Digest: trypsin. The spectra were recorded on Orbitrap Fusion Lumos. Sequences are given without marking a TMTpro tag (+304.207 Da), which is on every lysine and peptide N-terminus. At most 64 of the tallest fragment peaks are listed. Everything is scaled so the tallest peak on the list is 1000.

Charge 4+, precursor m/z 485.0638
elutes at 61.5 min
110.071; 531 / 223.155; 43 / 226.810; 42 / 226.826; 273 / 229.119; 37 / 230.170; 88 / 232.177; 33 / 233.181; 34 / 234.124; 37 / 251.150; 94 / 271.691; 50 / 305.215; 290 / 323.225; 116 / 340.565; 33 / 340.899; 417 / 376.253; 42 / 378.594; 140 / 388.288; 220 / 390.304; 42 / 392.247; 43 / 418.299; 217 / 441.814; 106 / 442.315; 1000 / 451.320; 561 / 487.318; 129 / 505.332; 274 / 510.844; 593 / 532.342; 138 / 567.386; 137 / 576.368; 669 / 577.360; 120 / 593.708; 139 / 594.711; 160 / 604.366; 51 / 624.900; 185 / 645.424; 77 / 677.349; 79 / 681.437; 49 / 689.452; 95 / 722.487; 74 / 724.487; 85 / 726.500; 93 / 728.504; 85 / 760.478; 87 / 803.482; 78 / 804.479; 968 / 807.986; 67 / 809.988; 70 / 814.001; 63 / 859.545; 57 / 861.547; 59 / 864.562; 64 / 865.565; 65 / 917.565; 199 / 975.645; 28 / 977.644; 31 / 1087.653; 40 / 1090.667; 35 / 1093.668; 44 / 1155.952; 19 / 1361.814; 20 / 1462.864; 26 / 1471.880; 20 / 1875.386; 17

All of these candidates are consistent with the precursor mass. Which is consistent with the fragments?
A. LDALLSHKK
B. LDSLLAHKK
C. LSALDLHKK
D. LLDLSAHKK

C, sequence LSALDLHKK.

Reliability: 99%
Assignments: 442.315 y2++, 804.479 b5, 576.368 b3, 510.844 y3++, 451.320 y1, 110.071 imm(H), 340.899 y3+++, 305.215 whole tag, 505.332 b2, 418.299 b1, 917.565 b6, 624.900 y5++, 378.594 y4+++, 567.386 y4++, 487.318 b2-H2O, 689.452 b4, 251.150 internal LH, 760.478 y8++, 681.437 y6++, 223.155 internal LH-CO, 390.304 a1, 229.119 internal LD